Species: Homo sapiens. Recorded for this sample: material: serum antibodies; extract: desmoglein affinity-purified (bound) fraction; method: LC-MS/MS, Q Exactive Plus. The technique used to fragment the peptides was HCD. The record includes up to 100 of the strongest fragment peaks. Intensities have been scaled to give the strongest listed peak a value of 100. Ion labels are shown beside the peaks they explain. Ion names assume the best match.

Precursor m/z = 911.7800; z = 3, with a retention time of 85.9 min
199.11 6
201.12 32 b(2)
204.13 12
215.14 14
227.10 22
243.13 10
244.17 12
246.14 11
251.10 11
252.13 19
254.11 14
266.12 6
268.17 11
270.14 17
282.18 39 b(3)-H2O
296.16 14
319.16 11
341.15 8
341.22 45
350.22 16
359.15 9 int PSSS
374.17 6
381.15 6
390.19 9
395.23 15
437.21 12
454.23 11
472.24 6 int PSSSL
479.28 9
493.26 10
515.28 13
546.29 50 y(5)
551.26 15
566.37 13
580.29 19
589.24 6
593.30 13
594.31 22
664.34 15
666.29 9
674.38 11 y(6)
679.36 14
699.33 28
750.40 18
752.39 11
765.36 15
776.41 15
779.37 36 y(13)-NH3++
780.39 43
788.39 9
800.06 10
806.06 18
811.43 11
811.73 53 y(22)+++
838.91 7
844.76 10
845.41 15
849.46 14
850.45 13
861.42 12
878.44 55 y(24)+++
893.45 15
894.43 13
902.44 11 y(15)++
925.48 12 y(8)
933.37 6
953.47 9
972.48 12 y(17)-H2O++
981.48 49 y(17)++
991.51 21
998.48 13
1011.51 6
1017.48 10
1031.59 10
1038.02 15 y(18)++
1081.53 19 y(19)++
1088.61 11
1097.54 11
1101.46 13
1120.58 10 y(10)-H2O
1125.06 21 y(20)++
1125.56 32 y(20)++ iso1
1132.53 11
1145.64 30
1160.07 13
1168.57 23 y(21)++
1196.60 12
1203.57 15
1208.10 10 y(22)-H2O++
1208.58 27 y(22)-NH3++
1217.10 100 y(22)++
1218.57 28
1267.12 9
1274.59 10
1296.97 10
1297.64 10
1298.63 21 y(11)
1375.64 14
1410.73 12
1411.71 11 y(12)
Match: VTVPSSSLGTQTYIC[+57.0215]NVNHKPSNTK as its M+1 isotope
Confidence: 90%
Could also be: n/a
Modified residues: carbamidomethylation on C15
Elemental formula: C116H190N34O40S